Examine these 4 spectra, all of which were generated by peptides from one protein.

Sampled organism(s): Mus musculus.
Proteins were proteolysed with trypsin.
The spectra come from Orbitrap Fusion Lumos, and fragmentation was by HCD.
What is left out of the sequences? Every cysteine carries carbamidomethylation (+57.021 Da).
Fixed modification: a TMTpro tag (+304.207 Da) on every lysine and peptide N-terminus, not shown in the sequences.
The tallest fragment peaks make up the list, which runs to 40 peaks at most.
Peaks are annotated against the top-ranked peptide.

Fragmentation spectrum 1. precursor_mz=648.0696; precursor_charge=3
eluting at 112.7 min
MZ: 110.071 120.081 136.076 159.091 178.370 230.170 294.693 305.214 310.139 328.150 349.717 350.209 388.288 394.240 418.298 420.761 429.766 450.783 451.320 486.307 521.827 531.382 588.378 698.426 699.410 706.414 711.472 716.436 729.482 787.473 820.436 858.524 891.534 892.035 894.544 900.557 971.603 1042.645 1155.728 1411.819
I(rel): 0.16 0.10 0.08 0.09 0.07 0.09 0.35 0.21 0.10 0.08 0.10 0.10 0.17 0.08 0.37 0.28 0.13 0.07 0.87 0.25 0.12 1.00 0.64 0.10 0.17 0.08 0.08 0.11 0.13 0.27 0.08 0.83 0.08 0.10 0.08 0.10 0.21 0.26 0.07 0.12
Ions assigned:
451.320,y1+
588.378,y2+
294.693,y2++
716.436,y3+
787.473,y4+
394.240,y4++
900.557,y5+
450.783,y5++
1411.819,y10+
706.414,y10++
418.298,b1+
531.382,b2+
729.482,b4+
858.524,b5+
971.603,b6+
1042.645,b7+
1155.728,b8+
698.426,y3-H2O+
699.410,y3-NH3+
350.209,y3-NH3++
711.472,b4-H2O+
310.139,int. PTE-H2O
328.150,int. PTE
110.071,Imm-H
305.214,tag ion
Peptide call: LIPTEIALAQHK
Match confidence: very strong, 99%

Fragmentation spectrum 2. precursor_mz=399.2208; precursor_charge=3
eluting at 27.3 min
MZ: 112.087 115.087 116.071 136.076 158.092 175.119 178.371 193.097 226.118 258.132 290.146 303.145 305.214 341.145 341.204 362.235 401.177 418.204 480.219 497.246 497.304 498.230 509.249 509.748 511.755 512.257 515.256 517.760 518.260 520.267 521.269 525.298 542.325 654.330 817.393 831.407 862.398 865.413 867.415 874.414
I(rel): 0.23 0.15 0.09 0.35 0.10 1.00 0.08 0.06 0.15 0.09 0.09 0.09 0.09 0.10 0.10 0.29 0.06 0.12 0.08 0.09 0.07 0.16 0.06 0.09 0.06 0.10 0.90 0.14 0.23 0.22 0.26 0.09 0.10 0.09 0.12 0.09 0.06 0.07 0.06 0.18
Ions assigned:
175.119,y1+
290.146,y2+
418.204,y3+
515.256,y4+
258.132,y4++
362.235,b1+
525.298,b2+
341.204,b3++
158.092,y1-NH3+
401.177,y3-NH3+
497.246,y4-H2O+
498.230,y4-NH3+
654.330,y5-NH3+
817.393,y6-NH3+
497.304,a2+
226.118,int. PQ
341.145,int. PQD
112.087,Imm-R-NH3
136.076,Imm-Y
305.214,tag ion
Peptide call: GYRPQDR
Match confidence: very strong, 99%

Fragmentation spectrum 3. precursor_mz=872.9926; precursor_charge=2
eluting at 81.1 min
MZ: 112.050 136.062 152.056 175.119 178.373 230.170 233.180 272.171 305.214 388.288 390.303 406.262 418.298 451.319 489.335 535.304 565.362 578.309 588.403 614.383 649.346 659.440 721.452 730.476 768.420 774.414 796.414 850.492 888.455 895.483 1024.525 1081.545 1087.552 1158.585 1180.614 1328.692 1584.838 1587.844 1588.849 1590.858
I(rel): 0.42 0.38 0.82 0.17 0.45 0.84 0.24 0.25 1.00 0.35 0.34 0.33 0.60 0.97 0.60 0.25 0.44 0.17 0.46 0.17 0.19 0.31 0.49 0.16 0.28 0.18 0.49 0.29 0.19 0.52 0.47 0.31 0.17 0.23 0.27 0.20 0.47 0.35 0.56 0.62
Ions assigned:
451.319,y1+
565.362,y2+
721.452,y4+
850.492,y5+
406.262,b1+
535.304,b2+
649.346,b4+
796.414,b5+
895.483,b6+
1024.525,b7+
1081.545,b8+
1180.614,b9+
768.420,a5+
305.214,tag ion
Peptide call: TEGGFVEGVNK
Match confidence: very strong, 99%

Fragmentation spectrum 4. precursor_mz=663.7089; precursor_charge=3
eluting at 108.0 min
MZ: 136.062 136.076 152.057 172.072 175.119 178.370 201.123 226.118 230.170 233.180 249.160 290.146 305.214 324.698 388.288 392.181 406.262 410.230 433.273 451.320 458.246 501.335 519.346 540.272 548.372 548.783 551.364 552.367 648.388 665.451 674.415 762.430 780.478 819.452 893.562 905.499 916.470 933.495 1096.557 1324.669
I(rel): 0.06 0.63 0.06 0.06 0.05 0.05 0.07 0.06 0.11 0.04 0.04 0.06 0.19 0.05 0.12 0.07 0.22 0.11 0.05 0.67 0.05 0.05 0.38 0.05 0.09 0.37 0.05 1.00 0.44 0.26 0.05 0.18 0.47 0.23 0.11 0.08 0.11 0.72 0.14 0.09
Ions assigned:
451.320,y1+
552.367,y2+
665.451,y3+
780.478,y4+
893.562,y5+
406.262,b1+
519.346,b2+
648.388,b3+
762.430,b4+
819.452,b5+
933.495,b6+
1096.557,b7+
1324.669,b9+
501.335,b2-H2O+
916.470,b6-NH3+
905.499,a6+
172.072,int. NG
392.181,int. YLD
136.076,Imm-Y
305.214,tag ion
Peptide call: TLENGNYLDITK
Match confidence: very strong, 99%

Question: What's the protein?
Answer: Bile salt-activated lipase (Cel, Q64285).

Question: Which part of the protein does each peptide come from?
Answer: TEGGFVEGVNK (28-38), LIPTEIALAQHK (414-425), GYRPQDR (472-478), TLENGNYLDITK (512-523).

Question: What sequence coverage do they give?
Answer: Covered residues: 42/599 (7%).